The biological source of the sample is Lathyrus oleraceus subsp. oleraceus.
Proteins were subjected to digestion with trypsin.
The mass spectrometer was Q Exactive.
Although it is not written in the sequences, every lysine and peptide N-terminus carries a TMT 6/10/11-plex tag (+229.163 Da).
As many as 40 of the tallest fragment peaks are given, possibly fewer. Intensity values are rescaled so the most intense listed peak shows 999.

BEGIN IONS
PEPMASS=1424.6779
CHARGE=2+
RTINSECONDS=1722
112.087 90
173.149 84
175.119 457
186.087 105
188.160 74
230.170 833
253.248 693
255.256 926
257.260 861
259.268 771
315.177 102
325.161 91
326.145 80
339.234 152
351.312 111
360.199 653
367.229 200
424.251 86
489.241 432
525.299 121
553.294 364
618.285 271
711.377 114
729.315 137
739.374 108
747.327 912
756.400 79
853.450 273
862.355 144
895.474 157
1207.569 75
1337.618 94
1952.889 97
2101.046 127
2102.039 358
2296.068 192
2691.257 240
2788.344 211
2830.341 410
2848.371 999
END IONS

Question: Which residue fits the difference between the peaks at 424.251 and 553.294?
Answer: That is a gap of 129.043, so it matches glutamate (E) (residue mass 129.043).

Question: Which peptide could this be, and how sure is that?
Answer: HGEWRPSYEKEEDEEEGQR (confidence 0.99)

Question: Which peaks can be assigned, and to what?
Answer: [(175.119, "y1"), (360.199, "y3"), (489.241, "y4"), (618.285, "y5"), (747.327, "y6"), (862.355, "y7"), (2296.068, "y16"), (367.229, "b1"), (424.251, "b2"), (553.294, "b3"), (739.374, "b4"), (895.474, "b5"), (2102.039, "b13"), (1337.618, "b18^2"), (729.315, "y6-H2O"), (339.234, "a1"), (525.299, "a3"), (711.377, "a4"), (2848.371, "p"), (112.087, "immonium R-NH3"), (230.170, "whole tag")]

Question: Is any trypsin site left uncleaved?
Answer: 1 missed: after K10.

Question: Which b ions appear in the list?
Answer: b1, b2, b3, b4, b5, b13 and b18.